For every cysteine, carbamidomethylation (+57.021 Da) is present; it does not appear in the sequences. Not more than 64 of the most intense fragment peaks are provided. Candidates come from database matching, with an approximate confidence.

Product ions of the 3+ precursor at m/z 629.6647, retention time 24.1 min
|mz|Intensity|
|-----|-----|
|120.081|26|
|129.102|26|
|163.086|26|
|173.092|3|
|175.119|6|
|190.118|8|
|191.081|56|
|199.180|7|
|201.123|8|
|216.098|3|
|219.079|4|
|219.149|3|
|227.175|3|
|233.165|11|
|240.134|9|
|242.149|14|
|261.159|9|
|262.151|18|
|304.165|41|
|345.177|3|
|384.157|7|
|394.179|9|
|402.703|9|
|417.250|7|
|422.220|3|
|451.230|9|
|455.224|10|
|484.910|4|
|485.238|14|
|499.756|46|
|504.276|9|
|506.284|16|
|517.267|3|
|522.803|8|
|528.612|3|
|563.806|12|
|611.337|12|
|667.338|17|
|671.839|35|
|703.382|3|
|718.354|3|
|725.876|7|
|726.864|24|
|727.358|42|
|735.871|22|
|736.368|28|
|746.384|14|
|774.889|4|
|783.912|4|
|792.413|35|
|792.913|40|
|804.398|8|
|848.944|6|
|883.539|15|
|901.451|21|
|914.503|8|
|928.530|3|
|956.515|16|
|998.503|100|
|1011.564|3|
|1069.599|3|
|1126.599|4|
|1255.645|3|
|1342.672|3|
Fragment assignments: 175.119 (y1); 262.151 (y2); 504.276 (y4); 667.338 (y5); 804.398 (y6); 402.703 (y6^2+); 901.451 (y7); 451.230 (y7^2+); 998.503 (y8); 499.756 (y8^2+); 1126.599 (y9); 563.806 (y9^2+); 1255.645 (y10); 1342.672 (y11); 671.839 (y11^2+); 735.871 (y12^2+); 792.413 (y13^2+); 528.612 (y13^3+); 191.081 (b1); 304.165 (b2); 417.250 (b3); 726.864 (y12-H2O^2+); 727.358 (y12-NH3^2+); 163.086 (a1); 199.180 (int II-CO); 216.098 (int QS); 227.175 (int II); 242.149 (int IQ); 345.177 (int SEK); 120.081 (immonium F); 736.368 (y12^2+ isotope); 792.913 (y13^2+ isotope)
Top hit: (carb)-FIIQSEKPPHYLESR
P(correct): 0.99
Lower-ranked matches: -
Formula: C86H131N23O25 | Precursor error: +1.9 ppm | Intensity explained: 73% | Protein: Insulin-degrading enzyme (IDE, P14735) | Residues: 848-862 | Organism: Homo sapiens | Residues the ladder does not order: L12-E13

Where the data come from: The sample was taken from Homo sapiens. Sample conditions: run type: fraction series; strain: HEK293; material: cells; fraction: 12. Digestion was done with trypsin. The method of fragmentation was HCD.